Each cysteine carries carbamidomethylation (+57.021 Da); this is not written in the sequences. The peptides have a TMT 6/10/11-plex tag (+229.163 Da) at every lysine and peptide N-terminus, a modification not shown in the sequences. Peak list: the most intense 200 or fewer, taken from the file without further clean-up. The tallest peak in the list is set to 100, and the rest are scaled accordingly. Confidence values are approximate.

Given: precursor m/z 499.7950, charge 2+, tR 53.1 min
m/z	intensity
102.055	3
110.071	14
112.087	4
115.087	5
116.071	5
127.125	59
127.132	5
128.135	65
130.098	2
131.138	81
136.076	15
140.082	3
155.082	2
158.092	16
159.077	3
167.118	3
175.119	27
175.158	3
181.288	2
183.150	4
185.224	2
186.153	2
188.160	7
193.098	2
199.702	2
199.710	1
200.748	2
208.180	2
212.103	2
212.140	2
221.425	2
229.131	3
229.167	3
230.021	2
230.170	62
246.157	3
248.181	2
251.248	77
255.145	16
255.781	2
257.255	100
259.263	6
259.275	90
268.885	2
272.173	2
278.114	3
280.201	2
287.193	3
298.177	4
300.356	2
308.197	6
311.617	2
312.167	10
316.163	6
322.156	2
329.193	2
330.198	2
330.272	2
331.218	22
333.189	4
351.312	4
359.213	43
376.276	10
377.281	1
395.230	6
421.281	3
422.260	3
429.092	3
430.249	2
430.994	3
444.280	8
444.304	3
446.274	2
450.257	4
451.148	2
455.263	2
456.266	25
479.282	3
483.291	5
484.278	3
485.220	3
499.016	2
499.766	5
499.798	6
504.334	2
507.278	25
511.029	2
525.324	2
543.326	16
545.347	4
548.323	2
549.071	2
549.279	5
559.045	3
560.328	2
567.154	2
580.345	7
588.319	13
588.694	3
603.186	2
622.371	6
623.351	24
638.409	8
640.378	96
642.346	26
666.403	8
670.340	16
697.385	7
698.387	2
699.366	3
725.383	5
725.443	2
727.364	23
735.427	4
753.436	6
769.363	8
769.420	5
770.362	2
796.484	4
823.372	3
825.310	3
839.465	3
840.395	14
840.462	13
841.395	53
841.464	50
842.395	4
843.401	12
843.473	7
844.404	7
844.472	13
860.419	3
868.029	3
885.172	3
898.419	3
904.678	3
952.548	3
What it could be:
- EPPISAR [0.99]
Molecular formula: C41[13C]4H76N11[15N]O13; Cleavages seen: 6 of 6; Source protein: PID domain-containing protein (MGAL_10B082430, A0A8B6CF89); Observed mass: 997.575 Da
Marked peaks:
102.055	immonium E
112.087	immonium R-17
127.125	reporter
127.132	reporter
128.135	reporter
131.138	reporter
158.092	y1-17
175.119	y1
229.131	y2-17
230.170	intact tag
246.157	y2
298.177	PIS internal
308.197	PPI internal
316.163	y3-17
331.218	a1
333.189	y3
359.213	b1
395.230	PPIS internal
446.274	y4
456.266	b2
499.798	precursor^2+
525.324	a3
543.326	y5
622.371	y6-18
623.351	y6-17
638.409	a4
640.378	y6
666.403	b4
725.443	a5
735.427	b5-18
753.436	b5
Looks chimeric with: GYGYGPR [z=2] - y2 272.173, y3 329.193, b2 450.257, b3 507.278, y5 549.279, b4 670.340, b5 727.364

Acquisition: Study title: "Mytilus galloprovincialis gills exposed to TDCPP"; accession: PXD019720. Organism: Mytilus galloprovincialis. Conditions of this sample: run type: fraction series; material: gills; mixed conditions: control, solvent control (acetone) and TDCPP 10 µg/L at 7 and 28 days; extract: high pH reversed-phase peptide fraction; fraction: fraction 3. Protein cleavage by trypsin. The measurements were made on LTQ Orbitrap Elite.